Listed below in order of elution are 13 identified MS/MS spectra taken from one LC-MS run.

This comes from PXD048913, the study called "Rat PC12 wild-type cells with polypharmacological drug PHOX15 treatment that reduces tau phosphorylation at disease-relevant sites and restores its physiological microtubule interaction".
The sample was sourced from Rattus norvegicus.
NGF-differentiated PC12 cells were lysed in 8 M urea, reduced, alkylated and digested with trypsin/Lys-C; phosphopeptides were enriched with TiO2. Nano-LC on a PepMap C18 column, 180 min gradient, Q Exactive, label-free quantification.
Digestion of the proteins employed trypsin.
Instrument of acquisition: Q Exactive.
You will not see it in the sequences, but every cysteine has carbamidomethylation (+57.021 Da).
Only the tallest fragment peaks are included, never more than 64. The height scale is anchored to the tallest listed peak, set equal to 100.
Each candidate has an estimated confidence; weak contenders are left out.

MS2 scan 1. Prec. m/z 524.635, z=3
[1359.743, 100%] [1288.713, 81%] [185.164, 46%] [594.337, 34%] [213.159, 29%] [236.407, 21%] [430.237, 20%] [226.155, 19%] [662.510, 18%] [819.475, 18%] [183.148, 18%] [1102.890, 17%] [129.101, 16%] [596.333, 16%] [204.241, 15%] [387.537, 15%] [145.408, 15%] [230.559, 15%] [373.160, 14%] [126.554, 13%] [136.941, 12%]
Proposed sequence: IVAPIGDSPKPPPQR
Est. probability: 0.90
Measured neutral mass: 1570.883 Da
Annotation: {"594.337": "y5", "819.475": "y7", "596.333": "y11++", "1288.713": "y12", "430.237": "y12+++", "1359.743": "y13", "213.159": "b2", "185.164": "a2", "226.155": "int(PK)"}

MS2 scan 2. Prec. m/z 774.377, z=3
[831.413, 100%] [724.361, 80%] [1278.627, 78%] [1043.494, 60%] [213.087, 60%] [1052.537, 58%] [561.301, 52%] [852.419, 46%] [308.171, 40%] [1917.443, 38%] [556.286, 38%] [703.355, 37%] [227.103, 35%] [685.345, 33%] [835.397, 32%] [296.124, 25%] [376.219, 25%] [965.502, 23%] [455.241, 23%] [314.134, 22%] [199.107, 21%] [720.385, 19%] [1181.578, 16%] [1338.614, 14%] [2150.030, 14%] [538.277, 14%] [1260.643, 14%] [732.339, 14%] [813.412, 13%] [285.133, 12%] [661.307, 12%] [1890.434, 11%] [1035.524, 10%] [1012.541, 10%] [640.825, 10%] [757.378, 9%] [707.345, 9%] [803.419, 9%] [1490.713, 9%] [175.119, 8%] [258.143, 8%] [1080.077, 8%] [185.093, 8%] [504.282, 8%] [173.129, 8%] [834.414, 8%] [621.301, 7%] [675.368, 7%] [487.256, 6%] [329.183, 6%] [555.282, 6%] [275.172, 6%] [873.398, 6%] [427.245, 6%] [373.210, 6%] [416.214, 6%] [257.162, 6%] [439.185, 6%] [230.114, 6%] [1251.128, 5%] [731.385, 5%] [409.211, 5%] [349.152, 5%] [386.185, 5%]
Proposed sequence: VAHFTFQPDPESLQYGQTQK
Est. probability: 0.99
Species: Rattus norvegicus
Measured neutral mass: 2320.109 Da
Annotation: {"275.172": "y2", "376.219": "y3", "504.282": "y4", "561.301": "y5", "724.361": "y6", "852.419": "y7", "965.502": "y8", "1052.537": "y9", "1181.578": "y10", "1278.627": "y11", "1490.713": "y13", "308.171": "b3", "455.241": "b4", "556.286": "b5", "703.355": "b6", "831.413": "b7", "416.214": "b7++", "1043.494": "b9", "257.162": "y2-H2O", "258.143": "y2-NH3", "487.256": "y4-NH3", "834.414": "y7-H2O", "835.397": "y7-NH3", "538.277": "b5-H2O", "685.345": "b6-H2O", "813.412": "b7-H2O", "1338.614": "b12-H2O", "427.245": "a4", "803.419": "a7", "185.093": "int(PD-CO)", "199.107": "int(PE-CO)", "213.087": "int(PD)", "227.103": "int(PE)", "230.114": "int(QT)", "285.133": "int(HF)", "296.124": "int(PES-H2O)", "314.134": "int(PES)", "329.183": "int(SLQ)", "349.152": "int(QYG)", "386.185": "int(HFT)", "439.185": "int(PDPE)"}

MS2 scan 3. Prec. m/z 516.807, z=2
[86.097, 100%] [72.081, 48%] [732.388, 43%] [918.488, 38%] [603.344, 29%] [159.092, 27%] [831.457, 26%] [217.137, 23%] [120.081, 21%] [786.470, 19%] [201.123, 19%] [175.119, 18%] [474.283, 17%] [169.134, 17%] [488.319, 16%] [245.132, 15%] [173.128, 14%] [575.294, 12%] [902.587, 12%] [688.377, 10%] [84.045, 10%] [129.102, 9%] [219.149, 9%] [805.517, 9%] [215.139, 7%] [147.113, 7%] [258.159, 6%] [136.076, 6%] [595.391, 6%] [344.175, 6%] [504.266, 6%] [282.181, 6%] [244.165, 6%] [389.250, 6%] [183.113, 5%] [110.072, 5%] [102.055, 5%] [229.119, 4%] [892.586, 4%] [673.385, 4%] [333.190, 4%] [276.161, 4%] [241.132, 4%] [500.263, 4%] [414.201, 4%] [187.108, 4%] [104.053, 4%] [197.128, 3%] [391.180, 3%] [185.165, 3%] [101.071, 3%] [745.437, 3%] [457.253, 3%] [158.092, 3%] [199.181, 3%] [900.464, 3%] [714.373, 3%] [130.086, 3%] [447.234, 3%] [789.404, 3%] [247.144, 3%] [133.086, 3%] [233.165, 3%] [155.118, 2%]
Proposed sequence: VFLNVEALK
Est. probability: 0.90
Measured neutral mass: 1031.599 Da
Annotation: {"147.113": "y1", "673.385": "y6", "786.470": "y7", "247.144": "b2", "129.102": "y1-H2O", "130.086": "y1-NH3", "457.253": "b4-NH3", "219.149": "a2", "414.201": "int(NVEA)", "72.081": "imm V", "84.045": "imm E-H2O", "86.097": "imm L/I", "102.055": "imm E", "120.081": "imm F"}

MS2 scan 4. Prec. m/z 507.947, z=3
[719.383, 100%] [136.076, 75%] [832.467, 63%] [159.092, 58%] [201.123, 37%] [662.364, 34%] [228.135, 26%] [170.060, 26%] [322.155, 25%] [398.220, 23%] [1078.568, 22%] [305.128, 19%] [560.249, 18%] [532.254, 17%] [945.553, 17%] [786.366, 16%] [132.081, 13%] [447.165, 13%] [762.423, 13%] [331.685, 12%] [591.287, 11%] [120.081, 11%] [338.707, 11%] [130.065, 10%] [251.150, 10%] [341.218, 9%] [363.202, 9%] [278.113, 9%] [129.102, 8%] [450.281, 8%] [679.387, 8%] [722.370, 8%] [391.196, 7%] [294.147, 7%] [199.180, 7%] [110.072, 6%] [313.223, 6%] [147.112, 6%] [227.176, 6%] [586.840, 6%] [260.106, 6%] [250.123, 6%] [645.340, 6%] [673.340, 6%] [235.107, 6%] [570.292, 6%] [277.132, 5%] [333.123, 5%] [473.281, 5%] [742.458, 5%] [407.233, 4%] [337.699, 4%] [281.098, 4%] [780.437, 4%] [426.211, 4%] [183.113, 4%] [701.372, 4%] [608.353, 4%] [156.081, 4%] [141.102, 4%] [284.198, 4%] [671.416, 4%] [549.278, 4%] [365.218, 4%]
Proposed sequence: WYGGILLGPDRFK
Est. probability: 0.99
Species: Rattus norvegicus
Measured neutral mass: 1520.819 Da
Annotation: {"147.112": "y1", "450.281": "y3", "662.364": "y5", "331.685": "y5++", "719.383": "y6", "832.467": "y7", "945.553": "y8", "473.281": "y8++", "586.840": "y11++", "129.102": "y1-H2O", "645.340": "y5-NH3", "701.372": "y6-H2O", "322.155": "a2", "199.180": "int(IL-CO)", "227.176": "int(IL)", "228.135": "int(GGI)", "278.113": "int(YGG)", "284.198": "int(GIL)", "341.218": "int(GGIL)", "391.196": "int(YGGI)", "426.211": "int(GPDR)", "120.081": "imm F", "136.076": "imm Y", "159.092": "imm W"}

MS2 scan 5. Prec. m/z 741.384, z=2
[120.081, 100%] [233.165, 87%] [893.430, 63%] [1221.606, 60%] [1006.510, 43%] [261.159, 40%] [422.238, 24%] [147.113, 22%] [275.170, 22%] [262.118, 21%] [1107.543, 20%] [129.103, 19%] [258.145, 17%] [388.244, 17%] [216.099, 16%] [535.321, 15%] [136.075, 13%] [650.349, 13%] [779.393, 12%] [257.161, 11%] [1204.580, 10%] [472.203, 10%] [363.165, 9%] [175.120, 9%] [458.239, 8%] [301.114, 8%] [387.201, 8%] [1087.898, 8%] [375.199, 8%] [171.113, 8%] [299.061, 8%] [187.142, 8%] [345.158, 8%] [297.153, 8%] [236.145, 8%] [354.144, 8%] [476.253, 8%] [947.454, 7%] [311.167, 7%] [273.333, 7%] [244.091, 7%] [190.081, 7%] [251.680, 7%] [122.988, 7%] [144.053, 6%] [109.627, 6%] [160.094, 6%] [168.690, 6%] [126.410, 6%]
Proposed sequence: LFNTLNEDLFQK
Est. probability: 0.99
Species: Rattus norvegicus
Measured neutral mass: 1480.753 Da
Annotation: {"147.113": "y1", "275.170": "y2", "422.238": "y3", "535.321": "y4", "650.349": "y5", "779.393": "y6", "893.430": "y7", "1006.510": "y8", "1221.606": "y10", "261.159": "b2", "375.199": "b3", "476.253": "b4", "947.454": "b8", "129.103": "y1-H2O", "257.161": "y2-H2O", "258.145": "y2-NH3", "1204.580": "y10-NH3", "458.239": "b4-H2O", "233.165": "a2", "216.099": "int(NT)", "244.091": "int(NE)", "262.118": "int(FN)", "363.165": "int(FNT)", "472.203": "int(LNED)", "120.081": "imm F"}

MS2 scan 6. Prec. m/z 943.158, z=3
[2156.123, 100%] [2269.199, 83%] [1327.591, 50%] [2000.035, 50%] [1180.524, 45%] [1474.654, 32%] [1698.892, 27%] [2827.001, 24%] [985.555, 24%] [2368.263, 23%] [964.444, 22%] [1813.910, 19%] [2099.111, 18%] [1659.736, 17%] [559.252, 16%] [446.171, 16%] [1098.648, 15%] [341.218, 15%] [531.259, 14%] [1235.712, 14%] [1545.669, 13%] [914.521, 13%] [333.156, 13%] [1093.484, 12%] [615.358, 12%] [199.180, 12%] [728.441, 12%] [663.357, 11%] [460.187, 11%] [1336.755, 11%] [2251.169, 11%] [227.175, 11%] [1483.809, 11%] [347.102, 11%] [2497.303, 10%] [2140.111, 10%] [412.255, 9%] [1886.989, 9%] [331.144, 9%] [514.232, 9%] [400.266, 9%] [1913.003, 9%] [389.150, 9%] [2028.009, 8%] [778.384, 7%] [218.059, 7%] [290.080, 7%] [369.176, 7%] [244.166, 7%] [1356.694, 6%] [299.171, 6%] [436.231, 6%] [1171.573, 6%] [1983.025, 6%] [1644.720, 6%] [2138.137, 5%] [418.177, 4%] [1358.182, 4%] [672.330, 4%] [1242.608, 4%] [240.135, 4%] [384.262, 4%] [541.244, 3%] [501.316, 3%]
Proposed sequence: LGCEVLGVSVDSQFTHLAWINTPRK
Est. probability: 0.99
Measured neutral mass: 2826.452 Da
Annotation: {"400.266": "y3", "501.316": "y4", "615.358": "y5", "728.441": "y6", "914.521": "y7", "985.555": "y8", "1098.648": "y9", "1235.712": "y10", "1336.755": "y11", "1483.809": "y12", "1698.892": "y14", "1813.910": "y15", "1913.003": "y16", "2000.035": "y17", "2099.111": "y18", "2156.123": "y19", "2269.199": "y20", "2368.263": "y21", "2497.303": "y22", "331.144": "b3", "460.187": "b4", "559.252": "b5", "672.330": "b6", "1983.025": "y17-NH3", "2138.137": "y19-H2O", "2251.169": "y20-H2O", "541.244": "b5-H2O", "531.259": "a5", "218.059": "int(GC)", "290.080": "int(CE)", "347.102": "int(GCE)", "389.150": "int(CEV)", "446.171": "int(GCEV)"}

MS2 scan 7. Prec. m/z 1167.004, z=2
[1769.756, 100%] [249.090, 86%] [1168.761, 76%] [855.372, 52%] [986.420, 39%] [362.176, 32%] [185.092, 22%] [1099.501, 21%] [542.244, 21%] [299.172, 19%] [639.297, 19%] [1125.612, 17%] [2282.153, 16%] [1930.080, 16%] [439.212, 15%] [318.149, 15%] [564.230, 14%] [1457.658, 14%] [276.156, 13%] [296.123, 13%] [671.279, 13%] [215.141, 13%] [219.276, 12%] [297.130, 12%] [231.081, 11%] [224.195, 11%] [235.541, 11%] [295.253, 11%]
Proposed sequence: M(ox)TLSDPSELDELMSEEAYEK
Est. probability: 0.90
Measured neutral mass: 2331.993 Da
Annotation: {"276.156": "y2", "439.212": "y3", "639.297": "y5", "855.372": "y7", "986.420": "y8", "1099.501": "y9", "1769.756": "y15", "249.090": "b2", "362.176": "b3", "564.230": "b5", "185.092": "b2-CH4SO", "231.081": "b2-H2O", "215.141": "int(TL)", "542.244": "int(PSELD)"}

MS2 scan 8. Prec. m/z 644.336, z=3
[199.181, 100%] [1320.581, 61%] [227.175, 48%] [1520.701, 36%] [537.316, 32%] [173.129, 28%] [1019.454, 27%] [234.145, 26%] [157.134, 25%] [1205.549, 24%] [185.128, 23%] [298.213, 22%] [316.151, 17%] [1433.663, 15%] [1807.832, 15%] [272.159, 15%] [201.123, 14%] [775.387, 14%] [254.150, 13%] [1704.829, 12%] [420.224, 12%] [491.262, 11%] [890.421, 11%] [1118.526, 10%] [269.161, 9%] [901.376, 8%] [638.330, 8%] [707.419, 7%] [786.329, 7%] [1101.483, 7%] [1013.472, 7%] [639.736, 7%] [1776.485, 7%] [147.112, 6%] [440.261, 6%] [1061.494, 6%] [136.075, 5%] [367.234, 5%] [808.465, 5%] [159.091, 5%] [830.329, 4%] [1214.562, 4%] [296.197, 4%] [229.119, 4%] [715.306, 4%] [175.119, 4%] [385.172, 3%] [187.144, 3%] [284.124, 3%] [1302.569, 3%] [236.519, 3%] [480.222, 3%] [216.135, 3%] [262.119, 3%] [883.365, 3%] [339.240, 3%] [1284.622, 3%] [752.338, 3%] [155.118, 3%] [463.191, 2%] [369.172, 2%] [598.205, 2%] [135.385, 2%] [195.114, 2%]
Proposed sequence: LIALSIDSVEDHFAWSK
Est. probability: 0.99
Species: Rattus norvegicus
Measured neutral mass: 1929.986 Da
Annotation: {"147.112": "y1", "234.145": "y2", "420.224": "y3", "491.262": "y4", "638.330": "y5", "775.387": "y6", "890.421": "y7", "1019.454": "y8", "1118.526": "y9", "1205.549": "y10", "1320.581": "y11", "1433.663": "y12", "1520.701": "y13", "1704.829": "y15", "227.175": "b2", "298.213": "b3", "216.135": "y2-H2O", "1302.569": "y11-H2O", "752.338": "y13-NH3++", "199.181": "a2", "157.134": "int(IA-CO)", "173.129": "int(LS-CO)", "185.128": "int(IA)", "201.123": "int(LS)", "229.119": "int(ID)", "254.150": "int(ALS-H2O)", "272.159": "int(ALS)", "316.151": "int(SID)", "159.091": "imm W"}

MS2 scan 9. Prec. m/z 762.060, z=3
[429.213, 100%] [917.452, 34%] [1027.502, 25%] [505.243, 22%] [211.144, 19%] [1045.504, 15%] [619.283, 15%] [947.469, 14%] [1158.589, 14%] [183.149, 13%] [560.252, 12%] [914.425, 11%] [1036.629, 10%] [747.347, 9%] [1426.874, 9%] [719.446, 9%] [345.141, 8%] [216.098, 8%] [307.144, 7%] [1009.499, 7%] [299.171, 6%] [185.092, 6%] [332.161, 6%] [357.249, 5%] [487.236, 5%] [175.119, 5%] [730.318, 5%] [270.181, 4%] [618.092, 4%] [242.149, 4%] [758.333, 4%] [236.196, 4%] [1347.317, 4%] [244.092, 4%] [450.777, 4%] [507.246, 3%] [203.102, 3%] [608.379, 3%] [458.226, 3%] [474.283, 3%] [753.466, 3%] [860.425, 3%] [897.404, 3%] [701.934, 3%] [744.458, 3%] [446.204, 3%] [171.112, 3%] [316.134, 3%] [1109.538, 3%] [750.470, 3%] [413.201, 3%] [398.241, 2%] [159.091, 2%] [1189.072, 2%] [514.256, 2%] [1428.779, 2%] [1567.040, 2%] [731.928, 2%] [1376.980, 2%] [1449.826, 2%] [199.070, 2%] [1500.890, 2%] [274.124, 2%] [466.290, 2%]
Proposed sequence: TNELGDAGVGLVLQGLQNPTCK
Est. probability: 0.99
Species: Rattus norvegicus
Measured neutral mass: 2283.158 Da
Annotation: {"307.144": "y2", "505.243": "y4", "619.283": "y5", "747.347": "y6", "860.425": "y7", "917.452": "y8", "1045.504": "y9", "1158.589": "y10", "216.098": "b2", "345.141": "b3", "458.226": "b4", "758.333": "b8", "914.425": "b10", "1027.502": "b11", "487.236": "y4-H2O", "730.318": "y6-NH3", "514.256": "y9-H2O++", "199.070": "b2-NH3", "897.404": "b10-NH3", "1009.499": "b11-H2O", "1109.538": "b12-NH3", "171.112": "int(LG)", "242.149": "int(LQ)", "244.092": "int(NE)", "270.181": "int(VGL)", "299.171": "int(LQG)", "398.241": "int(VLQG)"}

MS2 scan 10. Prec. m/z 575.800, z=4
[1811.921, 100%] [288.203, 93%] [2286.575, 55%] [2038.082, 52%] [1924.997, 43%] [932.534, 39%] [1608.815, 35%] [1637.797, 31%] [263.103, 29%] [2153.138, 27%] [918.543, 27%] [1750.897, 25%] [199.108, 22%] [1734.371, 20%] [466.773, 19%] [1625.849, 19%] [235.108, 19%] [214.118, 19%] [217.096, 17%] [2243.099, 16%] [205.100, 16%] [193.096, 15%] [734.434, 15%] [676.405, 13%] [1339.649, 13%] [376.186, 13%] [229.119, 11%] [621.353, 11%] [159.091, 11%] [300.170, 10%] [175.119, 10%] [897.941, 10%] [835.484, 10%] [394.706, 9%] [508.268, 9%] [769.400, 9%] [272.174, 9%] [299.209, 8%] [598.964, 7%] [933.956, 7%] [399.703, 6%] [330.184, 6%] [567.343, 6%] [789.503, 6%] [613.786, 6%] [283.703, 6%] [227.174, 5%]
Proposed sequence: FDLLWLIQDRPDRDNDLR
Est. probability: 0.90
Species: Rattus norvegicus
Measured neutral mass: 2299.171 Da
Annotation: {"175.119": "y1", "288.203": "y2", "394.706": "y6++", "1625.849": "y13", "1811.921": "y14", "1924.997": "y15", "2038.082": "y16", "2153.138": "y17", "263.103": "b2", "376.186": "b3", "1608.815": "y13-NH3", "897.941": "y14-NH3++", "235.108": "a2", "227.174": "int(LL)", "229.119": "int(DL)", "272.174": "int(LW-CO)", "300.170": "int(LW)", "159.091": "imm W"}

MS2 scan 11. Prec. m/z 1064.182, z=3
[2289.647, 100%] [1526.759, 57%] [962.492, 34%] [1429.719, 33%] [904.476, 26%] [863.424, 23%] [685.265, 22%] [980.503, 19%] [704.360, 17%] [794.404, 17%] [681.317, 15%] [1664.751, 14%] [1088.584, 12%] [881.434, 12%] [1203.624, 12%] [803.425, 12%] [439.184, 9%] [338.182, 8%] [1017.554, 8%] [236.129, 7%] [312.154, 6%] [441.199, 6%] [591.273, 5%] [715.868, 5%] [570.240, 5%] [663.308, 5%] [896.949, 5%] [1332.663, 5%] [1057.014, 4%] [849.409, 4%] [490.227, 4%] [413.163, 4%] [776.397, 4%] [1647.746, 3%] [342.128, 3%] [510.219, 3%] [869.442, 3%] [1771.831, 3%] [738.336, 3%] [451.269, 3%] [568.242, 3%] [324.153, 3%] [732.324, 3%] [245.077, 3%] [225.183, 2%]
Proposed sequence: ISHLDDLSVPVDEEDPPEDALTVLTAEDR
Est. probability: 0.99
Species: Rattus norvegicus
Measured neutral mass: 3189.524 Da
Annotation: {"490.227": "y4", "591.273": "y5", "704.360": "y6", "803.425": "y7", "904.476": "y8", "1017.554": "y9", "1088.584": "y10", "1203.624": "y11", "1332.663": "y12", "1429.719": "y13", "1526.759": "y14", "338.182": "b3", "451.269": "b4", "681.317": "b6", "794.404": "b7", "881.434": "b8", "980.503": "b9", "1664.751": "b15", "663.308": "b6-H2O", "776.397": "b7-H2O", "863.424": "b8-H2O", "962.492": "b9-H2O", "245.077": "int(DE)", "312.154": "int(PVD)", "324.153": "int(PPE)", "342.128": "int(EDP)", "413.163": "int(PEDA)", "439.184": "int(EDPP)", "441.199": "int(PVDE)", "510.219": "int(PPEDA)", "570.240": "int(PVDEE)", "685.265": "int(PVDEED)"}

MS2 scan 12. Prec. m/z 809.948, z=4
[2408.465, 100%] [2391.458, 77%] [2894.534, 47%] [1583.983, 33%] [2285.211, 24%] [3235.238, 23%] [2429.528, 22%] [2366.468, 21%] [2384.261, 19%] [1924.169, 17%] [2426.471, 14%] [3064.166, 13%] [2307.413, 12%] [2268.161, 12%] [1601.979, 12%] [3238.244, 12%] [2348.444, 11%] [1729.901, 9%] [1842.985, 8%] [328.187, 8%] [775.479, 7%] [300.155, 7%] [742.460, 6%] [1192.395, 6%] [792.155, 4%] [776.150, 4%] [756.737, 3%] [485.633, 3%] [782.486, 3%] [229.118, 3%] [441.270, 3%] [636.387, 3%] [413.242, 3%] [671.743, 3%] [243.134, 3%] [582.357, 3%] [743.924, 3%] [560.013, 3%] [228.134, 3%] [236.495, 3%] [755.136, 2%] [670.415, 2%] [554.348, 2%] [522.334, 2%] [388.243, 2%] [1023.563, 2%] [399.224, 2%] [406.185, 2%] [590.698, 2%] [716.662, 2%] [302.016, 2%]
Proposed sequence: VVELLADIVQNISLEDSQIEKERDVILR
Est. probability: 0.90
Species: Rattus norvegicus
Measured neutral mass: 3235.763 Da
Annotation: {"1729.901": "y14", "1842.985": "y15", "2285.211": "y19", "2384.261": "y20", "328.187": "b3", "441.270": "b4", "554.348": "b5", "2268.161": "y19-NH3"}

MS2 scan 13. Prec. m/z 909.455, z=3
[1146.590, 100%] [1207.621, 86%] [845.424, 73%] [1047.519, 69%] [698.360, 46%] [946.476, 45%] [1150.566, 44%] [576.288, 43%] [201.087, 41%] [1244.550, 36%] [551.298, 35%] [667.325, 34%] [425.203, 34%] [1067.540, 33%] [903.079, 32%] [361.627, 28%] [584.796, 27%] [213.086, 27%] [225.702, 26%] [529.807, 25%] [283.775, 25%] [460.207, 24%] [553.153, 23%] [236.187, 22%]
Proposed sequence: (ac)-AAEPPTELESAIETVVTTFFTFAGR
Est. probability: 0.90
Measured neutral mass: 2725.343 Da
Annotation: {"551.298": "y5", "698.360": "y6", "845.424": "y7", "946.476": "y8", "1047.519": "y9", "1146.590": "y10", "425.203": "int(EPPT)", "667.325": "int(PPTELE)"}